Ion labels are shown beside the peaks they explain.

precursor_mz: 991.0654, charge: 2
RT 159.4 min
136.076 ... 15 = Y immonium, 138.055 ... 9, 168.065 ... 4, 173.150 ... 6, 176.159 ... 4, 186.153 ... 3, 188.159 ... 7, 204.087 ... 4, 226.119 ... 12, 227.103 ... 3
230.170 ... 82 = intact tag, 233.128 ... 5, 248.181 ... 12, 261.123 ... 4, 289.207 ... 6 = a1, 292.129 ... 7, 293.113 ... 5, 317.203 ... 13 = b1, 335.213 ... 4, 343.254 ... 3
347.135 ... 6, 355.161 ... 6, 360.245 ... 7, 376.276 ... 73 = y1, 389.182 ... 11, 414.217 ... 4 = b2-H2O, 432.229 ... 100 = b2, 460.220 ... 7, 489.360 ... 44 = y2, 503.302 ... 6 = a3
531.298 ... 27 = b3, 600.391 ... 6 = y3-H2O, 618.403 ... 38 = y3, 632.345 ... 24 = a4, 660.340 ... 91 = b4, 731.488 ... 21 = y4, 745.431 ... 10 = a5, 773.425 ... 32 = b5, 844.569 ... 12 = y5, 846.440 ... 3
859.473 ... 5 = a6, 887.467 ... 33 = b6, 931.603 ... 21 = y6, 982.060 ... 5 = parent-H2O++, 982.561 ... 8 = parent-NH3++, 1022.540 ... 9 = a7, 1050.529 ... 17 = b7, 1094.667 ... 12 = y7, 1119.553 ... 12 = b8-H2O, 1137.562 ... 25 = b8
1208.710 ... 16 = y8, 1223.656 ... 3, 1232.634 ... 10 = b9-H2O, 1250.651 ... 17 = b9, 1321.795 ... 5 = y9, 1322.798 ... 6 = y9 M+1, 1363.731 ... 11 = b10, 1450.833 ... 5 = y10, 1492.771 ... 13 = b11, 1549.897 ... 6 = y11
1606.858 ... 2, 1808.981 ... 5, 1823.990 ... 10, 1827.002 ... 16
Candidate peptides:
* [+229.1629]-SDVEINYSLIEIK[+229.1629] (prob. 99%)
Modified residues: a TMT 6/10/11-plex tag on the N-terminus and a TMT 6/10/11-plex tag on K13 | Molecular formula: C84[13C]8H151N17[15N]2O28 | Backbone bonds with an ion: 12 of 12 | Observed mass: 1980.116 Da | Order taken from the database: none

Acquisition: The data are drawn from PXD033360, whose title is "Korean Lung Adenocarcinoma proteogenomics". The sample material stems from Homo sapiens. Sample conditions: material: lung tissue; clinical group: never-smoker lung adenocarcinoma without EGFR or ALK alteration; extract: tryptic peptides, high-pH reversed-phase fraction, global proteome; fraction: 10. The peptides come from proteins digested with trypsin. The fragmentation method was HCD, and the measurements were made on Q Exactive.